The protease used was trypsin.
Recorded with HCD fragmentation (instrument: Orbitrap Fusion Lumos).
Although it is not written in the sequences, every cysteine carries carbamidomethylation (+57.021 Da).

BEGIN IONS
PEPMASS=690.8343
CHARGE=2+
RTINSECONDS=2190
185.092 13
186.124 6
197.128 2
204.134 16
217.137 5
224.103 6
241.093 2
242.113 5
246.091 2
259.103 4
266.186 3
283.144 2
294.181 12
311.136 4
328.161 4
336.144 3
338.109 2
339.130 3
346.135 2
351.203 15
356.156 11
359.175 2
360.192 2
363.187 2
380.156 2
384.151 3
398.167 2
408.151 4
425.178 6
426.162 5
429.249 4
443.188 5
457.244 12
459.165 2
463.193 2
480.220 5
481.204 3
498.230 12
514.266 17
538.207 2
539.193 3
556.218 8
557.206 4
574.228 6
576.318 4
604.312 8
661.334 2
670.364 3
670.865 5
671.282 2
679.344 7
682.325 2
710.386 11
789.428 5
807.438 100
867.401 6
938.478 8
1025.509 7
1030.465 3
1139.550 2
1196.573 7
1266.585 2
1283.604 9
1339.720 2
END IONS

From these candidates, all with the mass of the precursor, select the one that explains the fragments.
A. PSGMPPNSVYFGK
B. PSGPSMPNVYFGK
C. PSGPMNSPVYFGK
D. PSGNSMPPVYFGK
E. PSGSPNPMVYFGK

D, namely PSGNSMPPVYFGK. Match counts for b and y ions: 10 for A, 10 for B, 12 for C, 18 for D and 10 for E.

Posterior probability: 99%
Peak identities: 185.092 b2 | 186.124 y2-H2O | 197.128 int(PV) | 204.134 y2 | 224.103 b3-H2O | 241.093 int(SGN-H2O) | 242.113 b3 | 259.103 int(SGN) | 294.181 int(PPV) | 328.161 a4 | 339.130 b4-NH3 | 346.135 int(SGNS) | 351.203 y3 | 356.156 b4 | 360.192 int(PVY) | 425.178 b5-H2O | 426.162 b5-NH3 | 443.188 b5 | 457.244 int(PPVY) | 514.266 y4 | 556.218 b6-H2O | 557.206 b6-NH3 | 574.228 b6 | 604.312 int(PPVYF) | 661.334 int(PPVYFG) | 671.282 b7 | 682.325 p-NH3 2+ | 710.386 y6 | 807.438 y7 | 867.401 b9 | 938.478 y8 | 1025.509 y9 | 1030.465 b10 | 1139.550 y10 | 1196.573 y11 | 1266.585 y12-NH3 | 1283.604 y12